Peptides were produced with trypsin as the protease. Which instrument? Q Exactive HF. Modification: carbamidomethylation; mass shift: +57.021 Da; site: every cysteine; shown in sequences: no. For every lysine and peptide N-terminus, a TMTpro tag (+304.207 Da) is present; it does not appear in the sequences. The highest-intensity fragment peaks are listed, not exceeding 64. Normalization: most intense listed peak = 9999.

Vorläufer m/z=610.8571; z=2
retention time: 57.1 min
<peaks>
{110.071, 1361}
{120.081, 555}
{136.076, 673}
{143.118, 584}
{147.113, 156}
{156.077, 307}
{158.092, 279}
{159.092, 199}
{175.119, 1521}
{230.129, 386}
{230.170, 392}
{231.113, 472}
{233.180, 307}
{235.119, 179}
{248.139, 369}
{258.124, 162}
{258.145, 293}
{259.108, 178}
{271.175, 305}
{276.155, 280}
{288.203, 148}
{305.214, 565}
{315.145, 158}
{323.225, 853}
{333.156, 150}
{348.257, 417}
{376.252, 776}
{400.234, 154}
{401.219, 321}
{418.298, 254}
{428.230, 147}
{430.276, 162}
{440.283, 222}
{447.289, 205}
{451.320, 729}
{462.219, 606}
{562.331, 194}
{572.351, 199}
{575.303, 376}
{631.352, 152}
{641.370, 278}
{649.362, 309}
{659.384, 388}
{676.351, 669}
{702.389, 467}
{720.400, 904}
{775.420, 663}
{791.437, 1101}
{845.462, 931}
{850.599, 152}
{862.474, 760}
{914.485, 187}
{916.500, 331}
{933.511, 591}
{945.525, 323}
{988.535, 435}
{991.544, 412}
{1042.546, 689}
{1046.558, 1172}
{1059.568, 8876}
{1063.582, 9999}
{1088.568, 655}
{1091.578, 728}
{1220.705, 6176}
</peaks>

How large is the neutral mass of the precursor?
First m/z − 1.00728, then × 2: 1219.700 Da.

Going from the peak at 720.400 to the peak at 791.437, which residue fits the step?
For a gap of 71.037, the match is alanine (A), with residue mass 71.037.

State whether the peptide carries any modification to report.
No, there is none to report.

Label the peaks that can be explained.
175.119 -> y1 +R, 288.203 -> y2 +L, 430.276 -> y4 +AA, 572.351 -> y6 +AA, 659.384 -> y7 +S, 845.462 -> y8 +W, 376.252 -> b1 +A, 562.331 -> b2 +W, 649.362 -> b3 +S, 720.400 -> b4 +A, 791.437 -> b5 +A, 862.474 -> b6 +A, 933.511 -> b7 +A, 158.092 -> y1-NH3, 271.175 -> y2-NH3, 641.370 -> y7-H2O, 631.352 -> b3-H2O, 702.389 -> b4-H2O, 348.257 -> a1, 1220.705 -> prec, 159.092 -> imm(W), 305.214 -> tag ion

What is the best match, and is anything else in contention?
AWSAAAALR
Assignment confidence: almost certain, 99%